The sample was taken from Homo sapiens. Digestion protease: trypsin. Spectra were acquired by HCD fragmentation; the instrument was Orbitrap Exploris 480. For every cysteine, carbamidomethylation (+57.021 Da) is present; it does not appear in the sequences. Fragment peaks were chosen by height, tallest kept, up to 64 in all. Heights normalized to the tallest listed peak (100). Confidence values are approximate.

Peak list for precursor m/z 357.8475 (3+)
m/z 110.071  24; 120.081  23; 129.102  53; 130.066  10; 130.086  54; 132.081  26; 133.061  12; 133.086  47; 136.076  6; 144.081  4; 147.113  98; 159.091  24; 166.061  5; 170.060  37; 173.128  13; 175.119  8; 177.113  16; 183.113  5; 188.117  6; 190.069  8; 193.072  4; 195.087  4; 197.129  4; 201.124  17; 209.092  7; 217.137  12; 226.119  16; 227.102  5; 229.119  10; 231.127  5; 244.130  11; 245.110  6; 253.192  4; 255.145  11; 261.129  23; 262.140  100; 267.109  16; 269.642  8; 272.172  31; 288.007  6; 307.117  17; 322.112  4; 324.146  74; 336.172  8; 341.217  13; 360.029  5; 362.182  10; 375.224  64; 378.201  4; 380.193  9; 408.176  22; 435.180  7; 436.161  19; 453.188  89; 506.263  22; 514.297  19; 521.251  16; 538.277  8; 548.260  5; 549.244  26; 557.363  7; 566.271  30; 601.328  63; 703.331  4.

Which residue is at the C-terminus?
K, lysine.

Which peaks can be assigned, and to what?
ion	m/z
H immonium	110.071
y1-H2O	129.102
y1-NH3	130.086
y1	147.113
W immonium	159.091
y3++	188.117
internal LD-CO	201.124
internal LD	229.119
y2-H2O	244.130
y2-NH3	245.110
y2	262.140
internal HE	267.109
b2	324.146
internal HEL-H2O	362.182
y3	375.224
internal HEL	380.193
b3-H2O	435.180
b3	453.188
y4	506.263
a4	538.277
b4-H2O	548.260
b4	566.271

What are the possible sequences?
WHELMLDK
Posterior probability: 0.99
Alternatives: n/a

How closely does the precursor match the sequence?
We calculate m/z 357.8479, so the error is -1.1 ppm.

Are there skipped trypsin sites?
None present.

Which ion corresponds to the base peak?
The peak at m/z 262.140 comes from y2, that is, the last 2 residues (DK), charge 1+.